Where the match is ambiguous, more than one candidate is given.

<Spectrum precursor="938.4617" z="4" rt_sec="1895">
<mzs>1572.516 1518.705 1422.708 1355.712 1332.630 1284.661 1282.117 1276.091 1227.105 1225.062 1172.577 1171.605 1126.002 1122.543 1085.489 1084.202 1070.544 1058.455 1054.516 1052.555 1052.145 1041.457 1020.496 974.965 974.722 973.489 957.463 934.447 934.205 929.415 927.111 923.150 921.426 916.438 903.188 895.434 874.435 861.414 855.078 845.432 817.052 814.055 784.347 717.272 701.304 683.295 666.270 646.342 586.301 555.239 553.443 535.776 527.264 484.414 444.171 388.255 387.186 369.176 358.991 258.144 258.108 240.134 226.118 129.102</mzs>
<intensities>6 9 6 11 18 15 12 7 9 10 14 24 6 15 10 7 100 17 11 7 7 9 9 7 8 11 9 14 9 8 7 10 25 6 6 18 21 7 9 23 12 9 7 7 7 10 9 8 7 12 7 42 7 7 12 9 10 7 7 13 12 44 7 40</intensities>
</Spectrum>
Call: EKEDAQEVELQEGKVHSESDKAITPQAQEELQK (prob. 0.90)
Precursor error: -1.5 ppm; Intensity explained: 61%; Residues whose order the peaks leave open: E1-K2, D4-Q6, E7-V8, L10-K21, A27-Q28, L31-K33
Ions assigned:
y1-18: 129.102
internal-PQ: 226.118
b2-18: 240.134
internal-QE: 258.108
b2: 258.144
b3-18: 369.176
b3: 387.186
y3: 388.255
internal-EDAQ: 444.171
y9-17^2: 527.264
y9^2: 535.776
b5-18: 555.239
y10^2: 586.301
y5: 646.342
b6-18: 683.295
b6: 701.304
y7: 845.432
b16-18^2: 916.438
b8: 929.415
precursor-17^4: 934.205
y8: 973.489
b9: 1058.455
y9: 1070.544
b20-17^2: 1126.002
y10: 1171.605
b22-18^2: 1225.062
b23-17^2: 1282.117
y11: 1284.661
b24-17^2: 1332.630
y12: 1355.712

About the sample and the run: The sample was taken from Homo sapiens. The sample: clinical group: histologically normal; time: fetal; material: testis; extract: basic reversed-phase peptide fractionation; method: basic reversed-phase fractionation, LTQ Orbitrap Elite; fraction: 04. Proteins were digested with trypsin. The spectra were recorded with HCD fragmentation.